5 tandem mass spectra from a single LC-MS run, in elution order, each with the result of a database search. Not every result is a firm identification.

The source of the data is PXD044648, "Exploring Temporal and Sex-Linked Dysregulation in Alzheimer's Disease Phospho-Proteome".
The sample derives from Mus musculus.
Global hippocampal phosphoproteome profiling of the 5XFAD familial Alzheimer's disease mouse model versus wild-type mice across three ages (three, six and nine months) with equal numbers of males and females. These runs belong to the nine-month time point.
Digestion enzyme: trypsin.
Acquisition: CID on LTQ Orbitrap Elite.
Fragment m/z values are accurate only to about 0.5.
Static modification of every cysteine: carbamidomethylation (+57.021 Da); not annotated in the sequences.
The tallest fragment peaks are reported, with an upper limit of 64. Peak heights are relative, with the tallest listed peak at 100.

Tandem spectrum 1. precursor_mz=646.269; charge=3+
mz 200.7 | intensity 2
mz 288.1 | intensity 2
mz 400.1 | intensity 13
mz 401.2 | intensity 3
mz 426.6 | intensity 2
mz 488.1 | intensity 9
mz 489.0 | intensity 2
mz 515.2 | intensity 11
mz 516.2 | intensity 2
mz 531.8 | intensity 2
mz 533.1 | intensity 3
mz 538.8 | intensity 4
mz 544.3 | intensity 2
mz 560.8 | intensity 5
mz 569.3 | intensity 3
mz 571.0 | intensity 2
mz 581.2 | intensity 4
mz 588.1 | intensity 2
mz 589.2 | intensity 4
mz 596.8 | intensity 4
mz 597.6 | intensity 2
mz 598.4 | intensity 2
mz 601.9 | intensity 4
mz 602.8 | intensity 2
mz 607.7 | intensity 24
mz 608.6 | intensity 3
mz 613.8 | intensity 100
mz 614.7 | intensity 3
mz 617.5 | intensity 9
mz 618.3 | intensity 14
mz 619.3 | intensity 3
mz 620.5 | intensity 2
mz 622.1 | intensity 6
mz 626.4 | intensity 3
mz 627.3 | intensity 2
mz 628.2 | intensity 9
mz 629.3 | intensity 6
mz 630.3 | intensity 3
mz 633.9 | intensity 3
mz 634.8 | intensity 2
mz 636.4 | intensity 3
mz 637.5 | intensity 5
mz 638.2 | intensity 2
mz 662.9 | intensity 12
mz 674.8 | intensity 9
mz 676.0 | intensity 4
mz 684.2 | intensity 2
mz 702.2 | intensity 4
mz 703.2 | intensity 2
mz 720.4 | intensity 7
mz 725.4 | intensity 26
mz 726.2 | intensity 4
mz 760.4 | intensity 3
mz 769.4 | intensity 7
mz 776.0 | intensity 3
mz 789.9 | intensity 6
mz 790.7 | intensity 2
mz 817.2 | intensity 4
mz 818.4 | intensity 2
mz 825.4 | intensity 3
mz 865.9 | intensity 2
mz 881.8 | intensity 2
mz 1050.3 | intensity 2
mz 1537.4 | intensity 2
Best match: SSLAETLDS[+79.9663]TGS[+79.9663]LDPQR
Confidence in the match: 0.80
Other possibilities: SSLAETLDST[+79.9663]GS[+79.9663]LDPQR (prob. 0.10); SSLAETLDS[+79.9663]T[+79.9663]GSLDPQR (prob. 0.05)
Assignments under the best match:
mz 200.7 | intensity 2 | label ?
mz 288.1 | intensity 2 | label b3
mz 400.1 | intensity 13 | label y3
mz 401.2 | intensity 3 | label y3 13C
mz 426.6 | intensity 2 | label y7 2+
mz 488.1 | intensity 9 | label b5
mz 489.0 | intensity 2 | label b5 13C
mz 515.2 | intensity 11 | label y4
mz 516.2 | intensity 2 | label y4 13C
mz 531.8 | intensity 2 | label ?
mz 533.1 | intensity 3 | label ?
mz 538.8 | intensity 4 | label ?
mz 544.3 | intensity 2 | label ?
mz 560.8 | intensity 5 | label y9 2+
mz 569.3 | intensity 3 | label y10-H3PO4 2+
mz 571.0 | intensity 2 | label ?
mz 581.2 | intensity 4 | label ?
mz 588.1 | intensity 2 | label ?
mz 589.2 | intensity 4 | label b6
mz 596.8 | intensity 4 | label ?
mz 597.6 | intensity 2 | label ?
mz 598.4 | intensity 2 | label ?
mz 601.9 | intensity 4 | label ?
mz 602.8 | intensity 2 | label ?
mz 607.7 | intensity 24 | label ?
mz 608.6 | intensity 3 | label ?
mz 613.8 | intensity 100 | label precursor-H3PO4 3+
mz 614.7 | intensity 3 | label ?
mz 617.5 | intensity 9 | label ?
mz 618.3 | intensity 14 | label y10 2+
mz 619.3 | intensity 3 | label ?
mz 620.5 | intensity 2 | label ?
mz 622.1 | intensity 6 | label ?
mz 626.4 | intensity 3 | label ?
mz 627.3 | intensity 2 | label ?
mz 628.2 | intensity 9 | label y5
mz 629.3 | intensity 6 | label ?
mz 630.3 | intensity 3 | label ?
mz 633.9 | intensity 3 | label ?
mz 634.8 | intensity 2 | label ?
mz 636.4 | intensity 3 | label ?
mz 637.5 | intensity 5 | label ?
mz 638.2 | intensity 2 | label ?
mz 662.9 | intensity 12 | label b13-H3PO4 2+
mz 674.8 | intensity 9 | label y11 2+
mz 676.0 | intensity 4 | label ?
mz 684.2 | intensity 2 | label ?
mz 702.2 | intensity 4 | label b7
mz 703.2 | intensity 2 | label b7 13C
mz 720.4 | intensity 7 | label b14-H3PO4 2+
mz 725.4 | intensity 26 | label y12 2+
mz 726.2 | intensity 4 | label ?
mz 760.4 | intensity 3 | label ?
mz 769.4 | intensity 7 | label ?
mz 776.0 | intensity 3 | label ?
mz 789.9 | intensity 6 | label y13 2+
mz 790.7 | intensity 2 | label ?
mz 817.2 | intensity 4 | label ?
mz 818.4 | intensity 2 | label ?
mz 825.4 | intensity 3 | label y14 2+
mz 865.9 | intensity 2 | label ?
mz 881.8 | intensity 2 | label ?
mz 1050.3 | intensity 2 | label ?
mz 1537.4 | intensity 2 | label b14

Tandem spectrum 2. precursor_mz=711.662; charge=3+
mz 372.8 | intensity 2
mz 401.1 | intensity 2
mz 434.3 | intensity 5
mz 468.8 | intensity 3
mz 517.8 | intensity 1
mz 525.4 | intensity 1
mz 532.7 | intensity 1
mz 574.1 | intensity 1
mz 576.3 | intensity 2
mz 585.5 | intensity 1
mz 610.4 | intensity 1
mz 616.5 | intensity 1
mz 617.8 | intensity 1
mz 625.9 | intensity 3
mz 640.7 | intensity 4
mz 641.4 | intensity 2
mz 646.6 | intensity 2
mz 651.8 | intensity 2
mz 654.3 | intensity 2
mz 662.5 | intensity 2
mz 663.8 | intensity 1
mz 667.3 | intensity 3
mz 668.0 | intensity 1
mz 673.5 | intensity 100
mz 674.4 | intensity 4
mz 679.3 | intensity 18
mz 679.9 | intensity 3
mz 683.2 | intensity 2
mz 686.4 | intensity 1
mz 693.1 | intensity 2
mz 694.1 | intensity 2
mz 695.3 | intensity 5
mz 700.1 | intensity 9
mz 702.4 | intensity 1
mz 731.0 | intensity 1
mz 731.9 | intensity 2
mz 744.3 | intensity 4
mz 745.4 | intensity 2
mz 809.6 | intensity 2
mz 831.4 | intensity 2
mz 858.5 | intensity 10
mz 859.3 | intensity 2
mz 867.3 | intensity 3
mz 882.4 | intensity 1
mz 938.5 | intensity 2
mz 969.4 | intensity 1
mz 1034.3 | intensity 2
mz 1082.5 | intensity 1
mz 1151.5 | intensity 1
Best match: TPPSNLS[+79.9663]PIEDASPTEELR
Confidence in the match: 0.60
Other possibilities: T[+79.9663]PPSNLSPIEDASPTEELR (prob. 0.15); TPPSNLSPIEDAS[+79.9663]PTEELR (prob. 0.10)
Assignments under the best match:
mz 372.8 | intensity 2 | label y6 2+
mz 401.1 | intensity 2 | label ?
mz 434.3 | intensity 5 | label ?
mz 468.8 | intensity 3 | label ?
mz 517.8 | intensity 1 | label ?
mz 525.4 | intensity 1 | label ?
mz 532.7 | intensity 1 | label ?
mz 574.1 | intensity 1 | label ?
mz 576.3 | intensity 2 | label ?
mz 585.5 | intensity 1 | label ?
mz 610.4 | intensity 1 | label ?
mz 616.5 | intensity 1 | label ?
mz 617.8 | intensity 1 | label ?
mz 625.9 | intensity 3 | label ?
mz 640.7 | intensity 4 | label ?
mz 641.4 | intensity 2 | label ?
mz 646.6 | intensity 2 | label ?
mz 651.8 | intensity 2 | label b12 2+
mz 654.3 | intensity 2 | label ?
mz 662.5 | intensity 2 | label ?
mz 663.8 | intensity 1 | label ?
mz 667.3 | intensity 3 | label ?
mz 668.0 | intensity 1 | label ?
mz 673.5 | intensity 100 | label ?
mz 674.4 | intensity 4 | label ?
mz 679.3 | intensity 18 | label ?
mz 679.9 | intensity 3 | label ?
mz 683.2 | intensity 2 | label ?
mz 686.4 | intensity 1 | label ?
mz 693.1 | intensity 2 | label ?
mz 694.1 | intensity 2 | label ?
mz 695.3 | intensity 5 | label ?
mz 700.1 | intensity 9 | label ?
mz 702.4 | intensity 1 | label ?
mz 731.0 | intensity 1 | label ?
mz 731.9 | intensity 2 | label ?
mz 744.3 | intensity 4 | label y6
mz 745.4 | intensity 2 | label y6 13C
mz 809.6 | intensity 2 | label ?
mz 831.4 | intensity 2 | label y7
mz 858.5 | intensity 10 | label b16 2+
mz 859.3 | intensity 2 | label ?
mz 867.3 | intensity 3 | label ?
mz 882.4 | intensity 1 | label ?
mz 938.5 | intensity 2 | label ?
mz 969.4 | intensity 1 | label ?
mz 1034.3 | intensity 2 | label ?
mz 1082.5 | intensity 1 | label ?
mz 1151.5 | intensity 1 | label ?

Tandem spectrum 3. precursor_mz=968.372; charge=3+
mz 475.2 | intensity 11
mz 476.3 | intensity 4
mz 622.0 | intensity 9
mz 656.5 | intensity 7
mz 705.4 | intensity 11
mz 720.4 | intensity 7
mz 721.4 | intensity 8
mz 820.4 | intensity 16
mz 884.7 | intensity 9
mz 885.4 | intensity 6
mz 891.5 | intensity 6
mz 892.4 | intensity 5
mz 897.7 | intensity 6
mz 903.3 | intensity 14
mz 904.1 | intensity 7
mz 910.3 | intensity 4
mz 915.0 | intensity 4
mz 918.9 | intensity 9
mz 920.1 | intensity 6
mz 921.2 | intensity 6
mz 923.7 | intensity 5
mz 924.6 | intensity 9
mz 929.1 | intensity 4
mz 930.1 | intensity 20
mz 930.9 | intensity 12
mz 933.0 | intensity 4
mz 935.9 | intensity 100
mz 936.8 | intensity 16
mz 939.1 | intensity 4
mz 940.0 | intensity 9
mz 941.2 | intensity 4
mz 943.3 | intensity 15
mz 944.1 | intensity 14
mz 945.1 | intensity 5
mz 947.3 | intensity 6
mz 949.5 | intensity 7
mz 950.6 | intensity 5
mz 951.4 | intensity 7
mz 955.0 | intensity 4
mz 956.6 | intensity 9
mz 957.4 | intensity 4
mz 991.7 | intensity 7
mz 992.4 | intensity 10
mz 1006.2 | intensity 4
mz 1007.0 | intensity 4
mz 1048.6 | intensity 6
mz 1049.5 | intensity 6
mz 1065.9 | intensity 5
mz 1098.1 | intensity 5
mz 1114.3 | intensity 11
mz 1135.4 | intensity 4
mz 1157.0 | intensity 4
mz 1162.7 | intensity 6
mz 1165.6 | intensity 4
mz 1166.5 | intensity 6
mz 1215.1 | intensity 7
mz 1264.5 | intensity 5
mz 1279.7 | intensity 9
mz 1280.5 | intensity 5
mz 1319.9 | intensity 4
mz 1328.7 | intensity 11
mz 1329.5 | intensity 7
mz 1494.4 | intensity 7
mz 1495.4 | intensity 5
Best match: DVMSDETNNEETES[+79.9663]PS[+79.9663]QEFVNITK
Confidence in the match: 0.75
Other possibilities: DVMSDETNNEET[+79.9663]ES[+79.9663]PSQEFVNITK (prob. 0.10)
Assignments under the best match:
mz 475.2 | intensity 11 | label y4
mz 476.3 | intensity 4 | label y4 13C
mz 622.0 | intensity 9 | label y10 2+
mz 656.5 | intensity 7 | label y11-H3PO4 2+
mz 705.4 | intensity 11 | label y11 2+
mz 720.4 | intensity 7 | label ?
mz 721.4 | intensity 8 | label y6
mz 820.4 | intensity 16 | label y13 2+
mz 884.7 | intensity 9 | label y14 2+
mz 885.4 | intensity 6 | label ?
mz 891.5 | intensity 6 | label ?
mz 892.4 | intensity 5 | label ?
mz 897.7 | intensity 6 | label ?
mz 903.3 | intensity 14 | label ?
mz 904.1 | intensity 7 | label ?
mz 910.3 | intensity 4 | label ?
mz 915.0 | intensity 4 | label ?
mz 918.9 | intensity 9 | label ?
mz 920.1 | intensity 6 | label ?
mz 921.2 | intensity 6 | label ?
mz 923.7 | intensity 5 | label ?
mz 924.6 | intensity 9 | label ?
mz 929.1 | intensity 4 | label ?
mz 930.1 | intensity 20 | label ?
mz 930.9 | intensity 12 | label ?
mz 933.0 | intensity 4 | label ?
mz 935.9 | intensity 100 | label precursor-H3PO4 3+
mz 936.8 | intensity 16 | label ?
mz 939.1 | intensity 4 | label ?
mz 940.0 | intensity 9 | label ?
mz 941.2 | intensity 4 | label ?
mz 943.3 | intensity 15 | label ?
mz 944.1 | intensity 14 | label ?
mz 945.1 | intensity 5 | label ?
mz 947.3 | intensity 6 | label ?
mz 949.5 | intensity 7 | label y15 2+
mz 950.6 | intensity 5 | label ?
mz 951.4 | intensity 7 | label ?
mz 955.0 | intensity 4 | label ?
mz 956.6 | intensity 9 | label ?
mz 957.4 | intensity 4 | label ?
mz 991.7 | intensity 7 | label ?
mz 992.4 | intensity 10 | label ?
mz 1006.2 | intensity 4 | label ?
mz 1007.0 | intensity 4 | label ?
mz 1048.6 | intensity 6 | label ?
mz 1049.5 | intensity 6 | label ?
mz 1065.9 | intensity 5 | label ?
mz 1098.1 | intensity 5 | label ?
mz 1114.3 | intensity 11 | label y18 2+
mz 1135.4 | intensity 4 | label b10
mz 1157.0 | intensity 4 | label ?
mz 1162.7 | intensity 6 | label ?
mz 1165.6 | intensity 4 | label ?
mz 1166.5 | intensity 6 | label ?
mz 1215.1 | intensity 7 | label b20 2+
mz 1264.5 | intensity 5 | label b11
mz 1279.7 | intensity 9 | label y21 2+ or b22-H3PO4 2+
mz 1280.5 | intensity 5 | label ?
mz 1319.9 | intensity 4 | label ?
mz 1328.7 | intensity 11 | label b22 2+
mz 1329.5 | intensity 7 | label ?
mz 1494.4 | intensity 7 | label b13
mz 1495.4 | intensity 5 | label b13 13C

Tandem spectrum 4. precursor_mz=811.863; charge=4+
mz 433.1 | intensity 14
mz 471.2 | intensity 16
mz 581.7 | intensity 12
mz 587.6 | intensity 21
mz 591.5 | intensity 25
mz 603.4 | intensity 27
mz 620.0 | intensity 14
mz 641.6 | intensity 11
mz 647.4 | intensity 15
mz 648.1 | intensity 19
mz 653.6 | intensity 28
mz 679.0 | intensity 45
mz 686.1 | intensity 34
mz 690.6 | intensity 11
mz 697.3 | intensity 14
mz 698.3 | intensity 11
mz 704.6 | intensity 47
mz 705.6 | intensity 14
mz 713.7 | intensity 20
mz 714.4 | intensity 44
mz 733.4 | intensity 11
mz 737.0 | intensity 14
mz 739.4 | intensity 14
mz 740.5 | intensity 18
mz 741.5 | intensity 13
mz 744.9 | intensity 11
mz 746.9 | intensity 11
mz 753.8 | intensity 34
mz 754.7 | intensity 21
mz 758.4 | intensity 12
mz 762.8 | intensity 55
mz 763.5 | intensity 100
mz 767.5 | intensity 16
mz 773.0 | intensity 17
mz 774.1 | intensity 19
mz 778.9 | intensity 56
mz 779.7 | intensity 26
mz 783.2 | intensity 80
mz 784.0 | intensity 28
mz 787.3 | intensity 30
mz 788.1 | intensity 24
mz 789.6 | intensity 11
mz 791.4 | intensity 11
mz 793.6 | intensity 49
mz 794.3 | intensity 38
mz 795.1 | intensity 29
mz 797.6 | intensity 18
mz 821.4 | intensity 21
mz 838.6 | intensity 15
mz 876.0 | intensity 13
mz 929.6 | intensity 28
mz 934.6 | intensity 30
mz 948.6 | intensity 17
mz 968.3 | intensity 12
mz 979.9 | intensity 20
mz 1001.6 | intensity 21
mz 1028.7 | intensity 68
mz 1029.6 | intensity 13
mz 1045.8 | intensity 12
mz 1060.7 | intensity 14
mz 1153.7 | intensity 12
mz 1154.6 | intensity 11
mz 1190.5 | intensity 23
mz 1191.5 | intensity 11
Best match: DTSSNDINGGVEPT[+79.9663]PSTVSTPS[+79.9663]PSADLLGLR
Confidence in the match: 0.25
Other possibilities: DTSSNDINGGVEPTPS[+79.9663]TVSTPS[+79.9663]PSADLLGLR (prob. 0.25); DTSSNDINGGVEPTPST[+79.9663]VSTPS[+79.9663]PSADLLGLR (prob. 0.10)
Assignments under the best match:
mz 433.1 | intensity 14 | label ?
mz 471.2 | intensity 16 | label ?
mz 581.7 | intensity 12 | label ?
mz 587.6 | intensity 21 | label ?
mz 591.5 | intensity 25 | label ?
mz 603.4 | intensity 27 | label ?
mz 620.0 | intensity 14 | label b6
mz 641.6 | intensity 11 | label ?
mz 647.4 | intensity 15 | label ?
mz 648.1 | intensity 19 | label ?
mz 653.6 | intensity 28 | label ?
mz 679.0 | intensity 45 | label ?
mz 686.1 | intensity 34 | label y6
mz 690.6 | intensity 11 | label ?
mz 697.3 | intensity 14 | label ?
mz 698.3 | intensity 11 | label ?
mz 704.6 | intensity 47 | label ?
mz 705.6 | intensity 14 | label ?
mz 713.7 | intensity 20 | label ?
mz 714.4 | intensity 44 | label ?
mz 733.4 | intensity 11 | label b7
mz 737.0 | intensity 14 | label ?
mz 739.4 | intensity 14 | label y7-H2O
mz 740.5 | intensity 18 | label y7-NH3
mz 741.5 | intensity 13 | label ?
mz 744.9 | intensity 11 | label ?
mz 746.9 | intensity 11 | label ?
mz 753.8 | intensity 34 | label ?
mz 754.7 | intensity 21 | label ?
mz 758.4 | intensity 12 | label ?
mz 762.8 | intensity 55 | label ?
mz 763.5 | intensity 100 | label ?
mz 767.5 | intensity 16 | label ?
mz 773.0 | intensity 17 | label ?
mz 774.1 | intensity 19 | label ?
mz 778.9 | intensity 56 | label ?
mz 779.7 | intensity 26 | label ?
mz 783.2 | intensity 80 | label b15 2+
mz 784.0 | intensity 28 | label ?
mz 787.3 | intensity 30 | label precursor-H3PO4 4+
mz 788.1 | intensity 24 | label ?
mz 789.6 | intensity 11 | label ?
mz 791.4 | intensity 11 | label ?
mz 793.6 | intensity 49 | label ?
mz 794.3 | intensity 38 | label ?
mz 795.1 | intensity 29 | label ?
mz 797.6 | intensity 18 | label y15 2+
mz 821.4 | intensity 21 | label ?
mz 838.6 | intensity 15 | label ?
mz 876.0 | intensity 13 | label ?
mz 929.6 | intensity 28 | label ?
mz 934.6 | intensity 30 | label ?
mz 948.6 | intensity 17 | label ?
mz 968.3 | intensity 12 | label ?
mz 979.9 | intensity 20 | label y18 2+ or y19-H3PO4 2+
mz 1001.6 | intensity 21 | label ?
mz 1028.7 | intensity 68 | label y19 2+
mz 1029.6 | intensity 13 | label ?
mz 1045.8 | intensity 12 | label ?
mz 1060.7 | intensity 14 | label ?
mz 1153.7 | intensity 12 | label ?
mz 1154.6 | intensity 11 | label ?
mz 1190.5 | intensity 23 | label ?
mz 1191.5 | intensity 11 | label ?

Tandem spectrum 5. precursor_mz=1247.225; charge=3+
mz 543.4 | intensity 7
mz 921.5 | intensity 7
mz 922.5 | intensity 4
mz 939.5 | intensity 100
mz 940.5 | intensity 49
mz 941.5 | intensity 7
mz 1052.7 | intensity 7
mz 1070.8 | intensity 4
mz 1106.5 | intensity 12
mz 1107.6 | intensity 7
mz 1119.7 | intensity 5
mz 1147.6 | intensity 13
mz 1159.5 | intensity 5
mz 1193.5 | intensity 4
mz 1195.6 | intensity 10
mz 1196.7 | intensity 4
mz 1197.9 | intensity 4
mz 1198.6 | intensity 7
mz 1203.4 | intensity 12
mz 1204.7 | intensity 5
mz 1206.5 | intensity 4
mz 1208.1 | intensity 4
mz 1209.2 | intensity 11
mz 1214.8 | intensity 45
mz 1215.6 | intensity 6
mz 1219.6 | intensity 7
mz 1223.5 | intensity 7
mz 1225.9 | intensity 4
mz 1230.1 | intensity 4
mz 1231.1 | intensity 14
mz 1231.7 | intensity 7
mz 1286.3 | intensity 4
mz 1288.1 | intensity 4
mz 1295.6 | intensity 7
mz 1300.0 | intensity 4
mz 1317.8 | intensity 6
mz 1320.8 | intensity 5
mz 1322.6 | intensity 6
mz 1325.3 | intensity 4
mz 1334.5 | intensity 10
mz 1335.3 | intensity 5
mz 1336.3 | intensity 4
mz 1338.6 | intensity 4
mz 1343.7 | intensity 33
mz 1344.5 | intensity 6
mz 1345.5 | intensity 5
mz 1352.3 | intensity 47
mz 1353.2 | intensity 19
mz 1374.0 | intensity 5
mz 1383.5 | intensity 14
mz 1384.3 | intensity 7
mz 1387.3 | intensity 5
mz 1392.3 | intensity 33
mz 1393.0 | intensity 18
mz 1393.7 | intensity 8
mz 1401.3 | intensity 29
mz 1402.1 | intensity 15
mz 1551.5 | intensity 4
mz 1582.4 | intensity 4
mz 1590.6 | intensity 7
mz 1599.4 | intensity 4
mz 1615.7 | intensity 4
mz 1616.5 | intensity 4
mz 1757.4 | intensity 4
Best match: GHDLSPLASDILTNTS[+79.9663]GSM[+15.9949]DEGDDYLPPTTPAVEK
Confidence in the match: 0.35
Other possibilities: GHDLSPLASDILTNTSGS[+79.9663]M[+15.9949]DEGDDYLPPTTPAVEK (prob. 0.30); GHDLSPLASDILTNT[+79.9663]SGSM[+15.9949]DEGDDYLPPTTPAVEK (prob. 0.10); GHDLSPLASDILT[+79.9663]NTSGSM[+15.9949]DEGDDYLPPTTPAVEK (prob. 0.05)
Assignments under the best match:
mz 543.4 | intensity 7 | label y5
mz 921.5 | intensity 7 | label y9-H2O
mz 922.5 | intensity 4 | label ?
mz 939.5 | intensity 100 | label y9
mz 940.5 | intensity 49 | label y9 13C
mz 941.5 | intensity 7 | label ?
mz 1052.7 | intensity 7 | label y10
mz 1070.8 | intensity 4 | label ?
mz 1106.5 | intensity 12 | label b11
mz 1107.6 | intensity 7 | label b11 13C
mz 1119.7 | intensity 5 | label b21 2+
mz 1147.6 | intensity 13 | label ?
mz 1159.5 | intensity 5 | label ?
mz 1193.5 | intensity 4 | label ?
mz 1195.6 | intensity 10 | label y34-H3PO4 3+
mz 1196.7 | intensity 4 | label ?
mz 1197.9 | intensity 4 | label ?
mz 1198.6 | intensity 7 | label y11-NH3
mz 1203.4 | intensity 12 | label ?
mz 1204.7 | intensity 5 | label ?
mz 1206.5 | intensity 4 | label ?
mz 1208.1 | intensity 4 | label ?
mz 1209.2 | intensity 11 | label ?
mz 1214.8 | intensity 45 | label precursor-H3PO4 3+
mz 1215.6 | intensity 6 | label ?
mz 1219.6 | intensity 7 | label b12
mz 1223.5 | intensity 7 | label ?
mz 1225.9 | intensity 4 | label ?
mz 1230.1 | intensity 4 | label ?
mz 1231.1 | intensity 14 | label ?
mz 1231.7 | intensity 7 | label ?
mz 1286.3 | intensity 4 | label ?
mz 1288.1 | intensity 4 | label ?
mz 1295.6 | intensity 7 | label b25-H3PO4 2+
mz 1300.0 | intensity 4 | label ?
mz 1317.8 | intensity 6 | label ?
mz 1320.8 | intensity 5 | label b13
mz 1322.6 | intensity 6 | label ?
mz 1325.3 | intensity 4 | label y25-H3PO4 2+
mz 1334.5 | intensity 10 | label ?
mz 1335.3 | intensity 5 | label ?
mz 1336.3 | intensity 4 | label ?
mz 1338.6 | intensity 4 | label ?
mz 1343.7 | intensity 33 | label ?
mz 1344.5 | intensity 6 | label ?
mz 1345.5 | intensity 5 | label ?
mz 1352.3 | intensity 47 | label b26-H3PO4 2+
mz 1353.2 | intensity 19 | label ?
mz 1374.0 | intensity 5 | label ?
mz 1383.5 | intensity 14 | label ?
mz 1384.3 | intensity 7 | label ?
mz 1387.3 | intensity 5 | label ?
mz 1392.3 | intensity 33 | label b26-H2O 2+
mz 1393.0 | intensity 18 | label ?
mz 1393.7 | intensity 8 | label ?
mz 1401.3 | intensity 29 | label b26 2+
mz 1402.1 | intensity 15 | label ?
mz 1551.5 | intensity 4 | label ?
mz 1582.4 | intensity 4 | label ?
mz 1590.6 | intensity 7 | label ?
mz 1599.4 | intensity 4 | label ?
mz 1615.7 | intensity 4 | label y30 2+
mz 1616.5 | intensity 4 | label ?
mz 1757.4 | intensity 4 | label ?